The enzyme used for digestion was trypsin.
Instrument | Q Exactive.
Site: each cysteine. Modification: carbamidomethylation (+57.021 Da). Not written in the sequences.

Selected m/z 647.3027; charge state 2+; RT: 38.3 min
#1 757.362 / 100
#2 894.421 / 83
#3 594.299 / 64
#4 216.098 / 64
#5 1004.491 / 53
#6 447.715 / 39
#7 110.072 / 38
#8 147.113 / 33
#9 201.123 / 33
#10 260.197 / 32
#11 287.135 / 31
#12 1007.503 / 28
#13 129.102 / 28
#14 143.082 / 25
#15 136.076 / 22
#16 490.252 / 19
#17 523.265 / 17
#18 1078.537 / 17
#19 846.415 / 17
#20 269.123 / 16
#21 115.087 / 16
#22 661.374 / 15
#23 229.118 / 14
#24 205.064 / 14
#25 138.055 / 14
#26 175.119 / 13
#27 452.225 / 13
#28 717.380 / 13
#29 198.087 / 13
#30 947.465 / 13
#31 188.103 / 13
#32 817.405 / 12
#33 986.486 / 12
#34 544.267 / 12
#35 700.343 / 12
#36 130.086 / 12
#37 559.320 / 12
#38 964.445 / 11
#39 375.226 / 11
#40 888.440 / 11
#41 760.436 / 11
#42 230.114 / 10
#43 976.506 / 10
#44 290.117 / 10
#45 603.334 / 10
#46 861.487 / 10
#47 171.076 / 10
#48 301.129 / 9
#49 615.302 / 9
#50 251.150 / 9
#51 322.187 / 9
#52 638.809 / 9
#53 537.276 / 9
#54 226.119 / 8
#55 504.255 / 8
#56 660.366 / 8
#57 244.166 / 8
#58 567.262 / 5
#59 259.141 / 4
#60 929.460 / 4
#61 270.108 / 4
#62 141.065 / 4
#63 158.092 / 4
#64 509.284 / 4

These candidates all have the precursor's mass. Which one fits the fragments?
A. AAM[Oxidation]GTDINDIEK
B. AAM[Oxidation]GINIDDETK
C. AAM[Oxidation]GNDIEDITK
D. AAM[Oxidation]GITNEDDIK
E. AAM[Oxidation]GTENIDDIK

AAM[Oxidation]GTENIDDIK (E). The b and y ions that match come to 6 for A, 5 for B, 5 for C, 8 for D and 11 for E.

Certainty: 99%
Labelled peaks: a2 at 115.087; y1-H2O at 129.102; y1-NH3 at 130.086; b2 at 143.082; y1 at 147.113; b3-CH4SO at 226.119; y2 at 260.197; b3 at 290.117; y3 at 375.226; y4 at 490.252; y10-H2O 2+ at 567.262; y5 at 603.334; parent-CH4SO 2+ at 615.302; y6 at 717.380; y7 at 846.415; y8-H2O at 929.460; y8 at 947.465; y9-H2O at 986.486; y9 at 1004.491